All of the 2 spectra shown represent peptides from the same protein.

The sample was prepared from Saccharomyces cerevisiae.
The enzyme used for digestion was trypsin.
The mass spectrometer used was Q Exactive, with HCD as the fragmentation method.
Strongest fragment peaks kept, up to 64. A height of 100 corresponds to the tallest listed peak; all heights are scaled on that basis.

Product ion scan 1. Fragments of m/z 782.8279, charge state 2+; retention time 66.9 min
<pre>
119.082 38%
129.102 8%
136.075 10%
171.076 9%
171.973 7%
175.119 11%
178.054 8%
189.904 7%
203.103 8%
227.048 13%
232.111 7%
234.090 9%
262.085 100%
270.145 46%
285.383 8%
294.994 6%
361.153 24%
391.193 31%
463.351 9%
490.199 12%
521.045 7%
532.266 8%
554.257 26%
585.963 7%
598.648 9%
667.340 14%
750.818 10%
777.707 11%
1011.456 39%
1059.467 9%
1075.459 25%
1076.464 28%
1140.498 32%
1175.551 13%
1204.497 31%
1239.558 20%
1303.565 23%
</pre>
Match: TC[Carbamidomethyl]VEGGM[Oxidation]M[Oxidation]LYSER
Estimated probability: 0.99
Could also be: none
Annotated peaks:
* 136.075 = imm(Y)
* 175.119 = y1
* 234.090 = a2
* 262.085 = b2
* 361.153 = b3
* 391.193 = y3
* 490.199 = b4
* 554.257 = y4
* 667.340 = y5
* 1011.456 = y9-64
* 1075.459 = y9
* 1076.464 = y9 isotope
* 1140.498 = y10-64
* 1204.497 = y10
* 1303.565 = y11

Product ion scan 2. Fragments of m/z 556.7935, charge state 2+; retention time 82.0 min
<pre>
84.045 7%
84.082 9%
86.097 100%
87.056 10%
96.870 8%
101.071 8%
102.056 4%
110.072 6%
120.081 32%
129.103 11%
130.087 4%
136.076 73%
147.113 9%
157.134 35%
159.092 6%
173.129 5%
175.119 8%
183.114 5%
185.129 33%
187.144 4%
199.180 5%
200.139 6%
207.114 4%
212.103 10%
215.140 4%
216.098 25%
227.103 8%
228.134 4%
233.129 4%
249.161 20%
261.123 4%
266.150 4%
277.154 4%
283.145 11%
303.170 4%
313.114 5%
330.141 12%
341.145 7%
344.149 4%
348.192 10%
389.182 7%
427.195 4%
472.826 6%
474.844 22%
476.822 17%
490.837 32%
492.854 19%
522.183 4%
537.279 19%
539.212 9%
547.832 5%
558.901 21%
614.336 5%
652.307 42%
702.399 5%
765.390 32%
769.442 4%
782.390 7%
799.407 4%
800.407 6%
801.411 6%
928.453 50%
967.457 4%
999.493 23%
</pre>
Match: IAYIDNTFR
Estimated probability: 0.99
Could also be: none
Annotated peaks:
* 86.097 = imm(L/I)
* 87.056 = imm(N)
* 120.081 = imm(F)
* 136.076 = imm(Y)
* 157.134 = a2
* 175.119 = y1
* 185.129 = b2
* 216.098 = int. NT
* 249.161 = int. YI-28
* 277.154 = int. YI
* 348.192 = b3
* 537.279 = y4
* 652.307 = y5
* 765.390 = y6
* 928.453 = y7
* 999.493 = y8

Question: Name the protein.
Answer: Vesicular-fusion protein SEC18 (SEC18, P18759).

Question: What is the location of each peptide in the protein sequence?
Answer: TCVEGGMMLYSER (522-534), IAYIDNTFR (603-611).

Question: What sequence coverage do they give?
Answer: Coverage by residue: 22 of 758 (3%).